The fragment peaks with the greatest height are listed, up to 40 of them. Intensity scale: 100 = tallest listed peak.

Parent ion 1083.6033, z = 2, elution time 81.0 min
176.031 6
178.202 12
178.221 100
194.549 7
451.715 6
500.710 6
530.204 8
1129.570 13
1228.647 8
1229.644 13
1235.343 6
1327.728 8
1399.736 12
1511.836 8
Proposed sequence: INISQVIAVVGQQNVEGK(+114.04)R
Conf.: 60%
Measured neutral mass: 2165.192 Da
Fragment matches:
m/z 1129.570: y9
m/z 1228.647: y10
m/z 1327.728: y11
m/z 1511.836: y13

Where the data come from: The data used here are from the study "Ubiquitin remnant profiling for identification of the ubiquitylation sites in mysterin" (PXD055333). The biological material was derived from Homo sapiens. HEK293T lysates trypsin-digested; K-ε-GG ubiquitin remnant peptides enriched (PTMScan kit); EASY-nLC 1200 C18 120-min gradient; Orbitrap Fusion Lumos DDA, HCD 30%. Proteins were proteolysed with trypsin. MS2 spectra: HCD, acquired on Orbitrap Fusion Lumos.